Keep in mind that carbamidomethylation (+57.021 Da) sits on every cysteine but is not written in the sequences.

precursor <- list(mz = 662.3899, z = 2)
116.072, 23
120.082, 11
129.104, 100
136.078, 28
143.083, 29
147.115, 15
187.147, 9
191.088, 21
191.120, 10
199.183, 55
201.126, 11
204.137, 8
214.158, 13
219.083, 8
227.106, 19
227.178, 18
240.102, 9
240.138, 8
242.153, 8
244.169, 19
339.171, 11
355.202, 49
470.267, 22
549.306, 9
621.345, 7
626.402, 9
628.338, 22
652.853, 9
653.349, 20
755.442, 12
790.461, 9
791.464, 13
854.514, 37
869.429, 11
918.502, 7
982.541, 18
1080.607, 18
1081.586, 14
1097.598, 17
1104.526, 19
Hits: {"IIDGKVEVPEKP": "firm"}
Molecular formula: C60H102N14O19
Calculated monoisotopic mass: 1322.7446 Da
Precursor error: +15.6 ppm
Cleavages seen: 6 of 11
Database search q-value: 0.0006
From protein: BMP family protein (RAK27_06530, A0AAW9JUP6)
Protein positions: 339-350
Measured neutral mass: 1322.765 Da
Residues the ladder does not order: D3-V6, P9-E10
Peaks accounted for:
| m/z | ion |
|---|---|
| 116.072 | y1 |
| 199.183 | a2 |
| 227.178 | b2 |
| 244.169 | y2 |
| 355.202 | y3-H2O |
| 470.267 | y4 |
| 549.306 | y10^2 |
| 626.402 | b6 |
| 755.442 | b7 |
| 854.514 | b8 |
| 1080.607 | b10 |
| 1097.598 | y10 |

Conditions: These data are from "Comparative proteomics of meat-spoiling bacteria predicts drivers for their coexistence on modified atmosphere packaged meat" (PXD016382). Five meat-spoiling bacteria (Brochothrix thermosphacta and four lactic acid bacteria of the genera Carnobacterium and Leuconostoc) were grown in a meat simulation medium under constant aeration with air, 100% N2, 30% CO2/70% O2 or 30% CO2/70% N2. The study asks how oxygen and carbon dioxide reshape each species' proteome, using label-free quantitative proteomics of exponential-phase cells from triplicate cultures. Proteins were proteolysed with trypsin. MS/MS on Q Exactive HF-X, fragmentation by HCD.